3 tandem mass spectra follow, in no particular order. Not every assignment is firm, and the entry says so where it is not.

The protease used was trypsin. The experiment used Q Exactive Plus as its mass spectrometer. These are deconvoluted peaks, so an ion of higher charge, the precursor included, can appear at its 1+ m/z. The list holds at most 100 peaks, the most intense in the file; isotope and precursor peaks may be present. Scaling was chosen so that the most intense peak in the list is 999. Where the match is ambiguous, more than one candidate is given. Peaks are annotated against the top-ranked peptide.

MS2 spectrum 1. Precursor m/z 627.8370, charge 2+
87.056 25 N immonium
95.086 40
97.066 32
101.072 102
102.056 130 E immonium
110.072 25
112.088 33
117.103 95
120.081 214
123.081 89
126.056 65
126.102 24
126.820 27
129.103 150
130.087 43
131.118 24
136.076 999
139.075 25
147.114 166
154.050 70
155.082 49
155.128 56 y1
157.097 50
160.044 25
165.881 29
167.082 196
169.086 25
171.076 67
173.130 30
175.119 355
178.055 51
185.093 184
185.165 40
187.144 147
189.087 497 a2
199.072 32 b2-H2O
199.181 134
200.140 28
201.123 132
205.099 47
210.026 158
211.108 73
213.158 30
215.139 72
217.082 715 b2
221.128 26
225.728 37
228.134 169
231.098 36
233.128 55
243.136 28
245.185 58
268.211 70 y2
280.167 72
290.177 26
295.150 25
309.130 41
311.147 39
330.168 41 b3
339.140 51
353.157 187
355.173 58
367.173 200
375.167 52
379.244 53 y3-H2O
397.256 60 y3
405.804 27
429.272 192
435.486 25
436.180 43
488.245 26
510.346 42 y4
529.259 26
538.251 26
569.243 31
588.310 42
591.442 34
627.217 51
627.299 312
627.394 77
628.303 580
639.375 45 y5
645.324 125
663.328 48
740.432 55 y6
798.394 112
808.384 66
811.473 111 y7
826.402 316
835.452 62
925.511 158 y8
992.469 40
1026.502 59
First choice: SELNATEIELK[+8.0142] - 99%
Calculated monoisotopic mass: 1253.6594 Da; Share of listed intensity explained: 21%; Order not shown by the fragments: S1-E2

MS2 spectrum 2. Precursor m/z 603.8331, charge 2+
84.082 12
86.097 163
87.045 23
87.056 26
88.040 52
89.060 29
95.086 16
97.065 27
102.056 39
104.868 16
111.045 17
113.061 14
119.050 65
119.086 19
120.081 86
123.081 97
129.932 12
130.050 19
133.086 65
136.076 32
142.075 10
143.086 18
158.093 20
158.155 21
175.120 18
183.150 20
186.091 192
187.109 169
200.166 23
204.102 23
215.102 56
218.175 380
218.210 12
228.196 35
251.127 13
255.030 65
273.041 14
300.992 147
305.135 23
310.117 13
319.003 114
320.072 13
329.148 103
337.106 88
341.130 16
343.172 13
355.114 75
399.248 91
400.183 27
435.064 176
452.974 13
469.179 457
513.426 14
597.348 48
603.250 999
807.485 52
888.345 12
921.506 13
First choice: unknown

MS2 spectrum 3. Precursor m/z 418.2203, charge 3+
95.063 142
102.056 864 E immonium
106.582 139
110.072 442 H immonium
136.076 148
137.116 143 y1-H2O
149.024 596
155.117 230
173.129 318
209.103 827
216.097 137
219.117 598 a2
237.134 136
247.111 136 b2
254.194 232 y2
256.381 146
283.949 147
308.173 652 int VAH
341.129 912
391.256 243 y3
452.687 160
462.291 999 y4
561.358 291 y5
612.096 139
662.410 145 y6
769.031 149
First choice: M[+15.9949]VSQETVAHVK[+8.0142] - 99%
Calculated monoisotopic mass: 1251.6373 Da; Share of listed intensity explained: 52%; Order not shown by the fragments: M1-V2, S3-E5, V10-K11